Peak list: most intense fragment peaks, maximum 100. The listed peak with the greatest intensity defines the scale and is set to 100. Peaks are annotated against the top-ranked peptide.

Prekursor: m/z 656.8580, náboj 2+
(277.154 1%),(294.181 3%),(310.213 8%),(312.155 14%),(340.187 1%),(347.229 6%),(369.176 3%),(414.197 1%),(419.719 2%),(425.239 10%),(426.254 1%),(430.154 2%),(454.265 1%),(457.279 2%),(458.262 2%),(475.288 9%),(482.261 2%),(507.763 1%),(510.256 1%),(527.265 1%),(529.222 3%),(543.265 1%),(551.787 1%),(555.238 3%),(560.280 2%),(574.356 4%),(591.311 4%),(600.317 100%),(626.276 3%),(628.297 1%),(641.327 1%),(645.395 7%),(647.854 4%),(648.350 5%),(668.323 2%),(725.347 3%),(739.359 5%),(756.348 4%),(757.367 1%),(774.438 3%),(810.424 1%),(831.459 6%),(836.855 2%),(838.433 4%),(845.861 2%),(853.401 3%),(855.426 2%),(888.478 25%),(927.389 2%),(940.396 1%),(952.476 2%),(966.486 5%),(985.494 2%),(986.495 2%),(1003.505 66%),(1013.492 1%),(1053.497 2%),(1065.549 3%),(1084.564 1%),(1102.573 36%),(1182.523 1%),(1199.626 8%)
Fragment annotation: y12²⁺ = 600.317; y10 = 1003.505; y11 = 1102.573; y9 = 888.478; internal PVD = 312.155; b4 = 425.239; y4 = 475.288; b3 = 310.213; y12 = 1199.626; y6 = 645.395; y8 = 831.459; y3 = 347.229; b10 = 966.486; b8 = 739.359; parent-NH3²⁺ = 648.350; parent-H2O²⁺ = 647.854; y12-H2O²⁺ = 591.311; y5 = 574.356; b9 = 838.433; y7 = 774.438; internal PVDG = 369.176; b11 = 1065.549; internal PVDGGE = 555.238; b7 = 668.323; y4-NH3 = 458.262; y10-H2O 13C = 986.495; b5 = 482.261; y10-H2O = 985.494; y4-H2O = 457.279; a5 = 454.265; y11-H2O = 1084.564; y11²⁺ = 551.787
Potential peptides:
- LPVDGGEAVQVTK (prob. 99%)
Modified residues: none | Theoretical neutral mass: 1311.7034 Da | Mass error: -1.5 ppm | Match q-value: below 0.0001 | Protein match: Peptidase, S9C (Acylaminoacyl-peptidase) subfamily (MXAN_6601, Q1CY03) | Residues: 164-176 | Protein's organism: Myxococcus xanthus | Precursor neutral mass: 1311.701 Da

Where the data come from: Species: Myxococcus xanthus DK 1622. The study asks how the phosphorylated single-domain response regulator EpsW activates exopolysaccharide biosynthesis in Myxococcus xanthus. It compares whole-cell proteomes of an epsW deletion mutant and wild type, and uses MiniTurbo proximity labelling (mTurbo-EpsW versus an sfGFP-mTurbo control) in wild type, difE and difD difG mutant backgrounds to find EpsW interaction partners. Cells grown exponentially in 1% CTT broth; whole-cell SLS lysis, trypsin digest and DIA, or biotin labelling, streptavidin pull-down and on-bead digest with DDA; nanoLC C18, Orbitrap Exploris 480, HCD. Recorded for this sample: strain: DK1622 background; material: cells. The enzyme used for digestion was trypsin. Data were collected with HCD fragmentation on Orbitrap Exploris 480.